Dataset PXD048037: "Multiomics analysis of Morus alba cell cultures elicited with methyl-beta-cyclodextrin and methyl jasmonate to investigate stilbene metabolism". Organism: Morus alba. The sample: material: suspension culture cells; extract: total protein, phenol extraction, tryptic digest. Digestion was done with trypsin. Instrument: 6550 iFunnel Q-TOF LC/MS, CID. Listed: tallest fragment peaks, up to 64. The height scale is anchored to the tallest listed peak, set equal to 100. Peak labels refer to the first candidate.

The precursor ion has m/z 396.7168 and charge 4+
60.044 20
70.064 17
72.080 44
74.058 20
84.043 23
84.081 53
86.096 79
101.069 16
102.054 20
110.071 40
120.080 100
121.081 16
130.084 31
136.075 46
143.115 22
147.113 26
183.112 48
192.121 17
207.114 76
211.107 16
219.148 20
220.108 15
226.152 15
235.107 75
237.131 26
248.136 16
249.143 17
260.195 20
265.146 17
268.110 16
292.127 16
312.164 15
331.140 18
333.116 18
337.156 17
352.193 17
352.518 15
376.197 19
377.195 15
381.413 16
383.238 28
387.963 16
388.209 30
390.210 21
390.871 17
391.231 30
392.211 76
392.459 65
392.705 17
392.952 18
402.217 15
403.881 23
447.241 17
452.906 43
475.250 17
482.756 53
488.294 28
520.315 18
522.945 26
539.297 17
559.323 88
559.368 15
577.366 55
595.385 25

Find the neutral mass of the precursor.
Applying (m/z − 1.00728) × 4 yields 1582.838 Da.

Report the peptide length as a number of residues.
Residues: 13.

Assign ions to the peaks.
72.08	V immonium
84.04	E-H2O immonium
84.08	K-NH3 immonium
86.10	L/I immonium
101.07	a1
102.05	E immonium
110.07	H immonium
120.08	F immonium
130.08	y1-NH3
136.08	Y immonium
147.11	y1
192.12	y3^2
211.11	b2-NH3
383.24	y3
391.23	y7^2
392.21	prec-H2O^4
392.46	prec-NH3^4
403.88	y10^3
452.91	y11^3
595.39	y5

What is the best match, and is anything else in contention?
* QVFHQYGELVHVK [fairly high, 90%]

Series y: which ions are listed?
y1, y3, y5, y7, y10 and y11.

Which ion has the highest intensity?
Peak at m/z 120.080, assigned F immonium: the immonium ion of phenylalanine.

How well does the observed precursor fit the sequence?
Against the calculated m/z of 396.7137, the error is +7.9 ppm.